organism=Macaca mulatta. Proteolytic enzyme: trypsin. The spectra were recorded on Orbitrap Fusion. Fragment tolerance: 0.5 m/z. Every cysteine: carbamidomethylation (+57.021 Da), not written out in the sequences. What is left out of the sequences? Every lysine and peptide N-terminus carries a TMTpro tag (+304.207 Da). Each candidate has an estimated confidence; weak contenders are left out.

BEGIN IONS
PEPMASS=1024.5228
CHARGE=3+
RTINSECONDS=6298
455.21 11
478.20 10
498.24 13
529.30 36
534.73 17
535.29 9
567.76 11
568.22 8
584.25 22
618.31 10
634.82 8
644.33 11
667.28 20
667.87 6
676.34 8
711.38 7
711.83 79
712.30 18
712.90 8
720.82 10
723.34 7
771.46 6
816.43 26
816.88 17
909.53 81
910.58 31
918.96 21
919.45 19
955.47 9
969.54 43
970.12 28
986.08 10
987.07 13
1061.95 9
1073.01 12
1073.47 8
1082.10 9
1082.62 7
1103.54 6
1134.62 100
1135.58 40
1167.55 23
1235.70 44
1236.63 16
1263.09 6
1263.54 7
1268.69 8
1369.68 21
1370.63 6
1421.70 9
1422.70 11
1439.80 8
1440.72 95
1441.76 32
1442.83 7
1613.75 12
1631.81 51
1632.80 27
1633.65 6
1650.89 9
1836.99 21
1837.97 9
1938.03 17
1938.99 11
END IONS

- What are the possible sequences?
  {"DFCNNLVTTAPLWTPQPPADPGSLR": 0.99}

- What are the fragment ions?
  - 529.30: y5+
- 644.33: y6+ +D
- 909.53: y9+ +PPA
- 455.21: y9++
- 1134.62: y11+ +PQ
- 567.76: y11++
- 1235.70: y12+ +T
- 618.31: y12++
- 1421.70: y13+ +W
- 711.83: y13++
- 1631.81: y15+ +PL
- 816.43: y15++
- 955.47: b5+
- 478.20: b5++
- 534.73: b6++ +L
- 1167.55: b7+ +V
- 1268.69: b8+ +T
- 634.82: b8++
- 1369.68: b9+ +T
- 1440.72: b10+ +A
- 1650.89: b12+ +PL
- 1836.99: b13+ +W
- 918.96: b13++
- 1938.03: b14+ +T
- 969.54: b14++
- 1082.10: b16++ +PQ
- 1422.70: b10-H2O+
- 1073.01: b16-H2O++
- 1263.09: b20-H2O++
- 910.58: y9+ iso1
- 1135.58: y11+ iso1
- 1236.63: y12+ iso1
- 1370.63: b9+ iso1
- 1441.76: b10+ iso1
- 1632.80: y15+ iso1
- 1837.97: b13+ iso1
- 1938.99: b14+ iso1

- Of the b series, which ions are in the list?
  b5, b6, b7, b8, b9, b10, b12, b13, b14 and b16.